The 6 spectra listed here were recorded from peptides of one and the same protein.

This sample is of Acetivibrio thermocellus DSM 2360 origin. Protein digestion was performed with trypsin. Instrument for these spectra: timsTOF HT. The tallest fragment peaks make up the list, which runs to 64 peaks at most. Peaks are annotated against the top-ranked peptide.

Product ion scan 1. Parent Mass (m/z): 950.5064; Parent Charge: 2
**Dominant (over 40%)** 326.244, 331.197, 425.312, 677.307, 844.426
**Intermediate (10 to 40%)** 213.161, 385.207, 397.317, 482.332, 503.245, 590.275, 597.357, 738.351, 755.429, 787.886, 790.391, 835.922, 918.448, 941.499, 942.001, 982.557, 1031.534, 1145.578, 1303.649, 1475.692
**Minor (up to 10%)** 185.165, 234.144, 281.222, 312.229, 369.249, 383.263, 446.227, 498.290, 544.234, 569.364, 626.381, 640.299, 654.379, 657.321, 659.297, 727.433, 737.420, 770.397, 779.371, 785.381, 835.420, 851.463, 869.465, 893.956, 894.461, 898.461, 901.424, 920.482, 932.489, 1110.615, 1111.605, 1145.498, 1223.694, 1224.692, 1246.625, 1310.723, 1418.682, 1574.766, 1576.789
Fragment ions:
234.144  y2 +SK
331.197  y3 +P
446.227  y4 +D
503.245  y5 +G
590.275  y6 +S
677.307  y7 +S
790.391  y8 +I
918.448  y9 +Q
1031.534  y10 +L
1145.578  y11 +N
1246.625  y12 +T
1303.649  y13 +G
1418.682  y14 +D
1475.692  y15 +G
738.351  y15^2
1574.766  y16 +V
787.886  y16^2
844.426  y17^2 +L
893.956  y18^2 +V
213.161  b2 +IV
326.244  b3 +L
425.312  b4 +V
482.332  b5 +G
597.357  b6 +D
654.379  b7 +G
755.429  b8 +T
869.465  b9 +N
982.557  b10 +L
1110.615  b11 +Q
1223.694  b12 +I
1310.723  b13 +S
659.297  y7-18
901.424  y9-17
779.371  y16-17^2
835.420  y17-18^2
835.922  y17-17^2
737.420  b8-18
851.463  b9-18
185.165  a2
397.317  a4
569.364  a6
626.381  a7
727.433  a8
941.499  prec-18^2
942.001  prec-17^2
312.229  int. VLV
369.249  int. VLVG
385.207  int. LVGD
894.461  y18^2 iso1
1224.692  b12 iso1
Proposed sequence: IVLVGDGTNLQISSGDPSK
ID confidence: 99%

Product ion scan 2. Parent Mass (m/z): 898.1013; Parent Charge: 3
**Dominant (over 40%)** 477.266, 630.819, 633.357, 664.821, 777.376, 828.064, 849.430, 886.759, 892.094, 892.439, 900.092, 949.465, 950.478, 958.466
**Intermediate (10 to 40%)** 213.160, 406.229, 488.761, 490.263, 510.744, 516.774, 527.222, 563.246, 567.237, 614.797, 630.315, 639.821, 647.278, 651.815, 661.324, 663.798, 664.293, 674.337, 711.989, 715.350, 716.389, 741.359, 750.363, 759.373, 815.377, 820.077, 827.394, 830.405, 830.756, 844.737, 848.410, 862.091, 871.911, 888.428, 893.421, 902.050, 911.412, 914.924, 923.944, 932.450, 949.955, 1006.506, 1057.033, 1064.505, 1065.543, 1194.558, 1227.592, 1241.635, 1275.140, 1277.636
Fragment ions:
406.229  y4
477.266  y5 +A
633.357  y7 +GV
849.430  y9 +DT
950.478  y10 +T
1227.592  y12 +NY
664.821  y13^2 +T
958.466  y19^2
563.246  b6
664.293  b7 +T
777.376  b8 +I
848.410  b9 +A
949.465  b10 +T
1277.636  b13 +NIT
716.389  y8-18
949.955  y19-17^2
759.373  b8-18
830.405  b9-18
892.094  prec-18^3
Proposed sequence: SGGPYTTIATNITSTNYTDTGVATGTK
ID confidence: 99%

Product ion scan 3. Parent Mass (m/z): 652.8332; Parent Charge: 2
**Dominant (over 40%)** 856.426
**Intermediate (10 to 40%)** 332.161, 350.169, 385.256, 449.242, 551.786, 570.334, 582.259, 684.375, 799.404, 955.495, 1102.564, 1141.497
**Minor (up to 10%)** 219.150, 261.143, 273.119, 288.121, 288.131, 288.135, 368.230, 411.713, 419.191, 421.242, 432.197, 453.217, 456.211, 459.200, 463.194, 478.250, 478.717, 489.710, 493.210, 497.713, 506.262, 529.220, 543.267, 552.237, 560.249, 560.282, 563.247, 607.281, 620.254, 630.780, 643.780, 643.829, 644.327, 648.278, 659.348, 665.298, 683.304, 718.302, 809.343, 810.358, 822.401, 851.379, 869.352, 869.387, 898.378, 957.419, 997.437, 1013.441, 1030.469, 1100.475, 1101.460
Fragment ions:
385.256  y3 +PLR
570.334  y5 +GQ
684.375  y6 +N
799.404  y7 +D
856.426  y8 +G
955.495  y9 +V
478.250  y9^2
1102.564  y10 +F
551.786  y10^2
350.169  b3 +TTF
449.242  b4 +V
506.262  b5 +G
368.230  y3-17
543.267  y10-17^2
332.161  b3-18
718.302  b7-17
421.242  a4
643.829  prec-18^2
644.327  prec-17^2
419.191  int. FVGD
Proposed sequence: TTFVGDNGQPLR
ID confidence: 99%

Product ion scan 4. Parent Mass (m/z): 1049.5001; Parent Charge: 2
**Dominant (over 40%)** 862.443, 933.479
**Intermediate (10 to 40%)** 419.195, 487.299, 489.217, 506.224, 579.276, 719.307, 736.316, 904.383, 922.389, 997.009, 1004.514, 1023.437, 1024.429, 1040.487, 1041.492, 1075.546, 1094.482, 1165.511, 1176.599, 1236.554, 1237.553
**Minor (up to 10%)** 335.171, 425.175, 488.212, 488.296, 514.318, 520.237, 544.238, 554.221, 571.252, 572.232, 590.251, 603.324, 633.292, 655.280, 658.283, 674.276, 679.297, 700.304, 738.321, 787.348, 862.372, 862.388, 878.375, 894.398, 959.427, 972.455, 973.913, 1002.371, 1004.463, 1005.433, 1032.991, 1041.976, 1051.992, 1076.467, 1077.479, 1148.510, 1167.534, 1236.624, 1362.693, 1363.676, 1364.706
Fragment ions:
487.299  y4
862.443  y7 +PYD
933.479  y8 +A
1004.514  y9 +A
1075.546  y10 +A
1176.599  y11 +T
1362.693  y12 +W
972.455  y17^2
419.195  b4
506.224  b5 +S
736.316  b7 +TE
922.389  b8 +W
1023.437  b9 +T
1094.482  b10 +A
1165.511  b11 +A
1236.554  b12 +A
488.212  b5-18
904.383  b8-18
1005.433  b9-18
1076.467  b10-18
894.398  a8
1040.487  prec-18^2
520.237  int. YDQI
679.297  int. PYTSTE
1237.553  b12 iso1
Proposed sequence: GPYTSTEWTAAAPYDQIAR
ID confidence: 99%

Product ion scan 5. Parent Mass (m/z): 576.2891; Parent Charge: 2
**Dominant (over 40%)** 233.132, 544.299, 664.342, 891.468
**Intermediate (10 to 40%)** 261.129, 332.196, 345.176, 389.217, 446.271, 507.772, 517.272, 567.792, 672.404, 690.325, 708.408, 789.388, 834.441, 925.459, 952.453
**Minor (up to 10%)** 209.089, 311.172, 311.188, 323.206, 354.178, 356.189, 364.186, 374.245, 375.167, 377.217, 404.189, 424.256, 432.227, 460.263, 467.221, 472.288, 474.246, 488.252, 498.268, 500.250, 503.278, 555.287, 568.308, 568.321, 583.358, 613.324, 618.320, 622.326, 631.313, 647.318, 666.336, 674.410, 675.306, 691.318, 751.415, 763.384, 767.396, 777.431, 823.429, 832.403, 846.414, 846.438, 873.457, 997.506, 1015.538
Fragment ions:
332.196  y3 +ANK
389.217  y4 +G
517.272  y5 +Q
664.342  y6 +F
777.431  y7 +I
834.441  y8 +G
891.468  y9 +G
261.129  b2 +M[Oxidation]I
375.167  b4 +GG
488.252  b5 +I
763.384  b7 +FQ
500.250  y5-17
647.318  y6-17
311.172  b4-64
424.256  b5-64
233.132  a2
460.263  a5
544.299  prec-64^2
567.792  prec-17^2
Proposed sequence: M[Oxidation]IGGIFQGANK
ID confidence: 90%

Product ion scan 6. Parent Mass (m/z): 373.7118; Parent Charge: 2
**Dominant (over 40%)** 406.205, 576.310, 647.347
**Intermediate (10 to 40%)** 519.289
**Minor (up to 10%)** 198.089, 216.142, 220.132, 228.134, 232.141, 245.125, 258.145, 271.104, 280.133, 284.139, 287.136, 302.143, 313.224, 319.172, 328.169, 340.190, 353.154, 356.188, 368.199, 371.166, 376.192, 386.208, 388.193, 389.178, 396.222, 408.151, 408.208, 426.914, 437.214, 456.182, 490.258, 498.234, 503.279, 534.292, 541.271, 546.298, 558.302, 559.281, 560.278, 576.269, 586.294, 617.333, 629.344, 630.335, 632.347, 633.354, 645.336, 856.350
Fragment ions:
319.172  y3 +GSR
406.205  y4 +S
519.289  y5 +I
576.310  y6 +G
647.347  y7 +A
228.134  b3 +VAG
245.125  y2-17
302.143  y3-17
388.193  y4-18
389.178  y4-17
558.302  y6-18
559.281  y6-17
258.145  int. GIS
Proposed sequence: VAGISGSR
ID confidence: 99%

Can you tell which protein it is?
Carbohydrate binding family 6 (Cthe_2193, A3DHG6).

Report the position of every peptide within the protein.
TTFVGDNGQPLR (50-61), GPYTSTEWTAAAPYDQIAR (62-80), VAGISGSR (449-456), IVLVGDGTNLQISSGDPSK (612-630), SGGPYTTIATNITSTNYTDTGVATGTK (690-716), MIGGIFQGANK (810-820).

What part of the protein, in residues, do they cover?
Sequence coverage: 96/948 residues, 10%.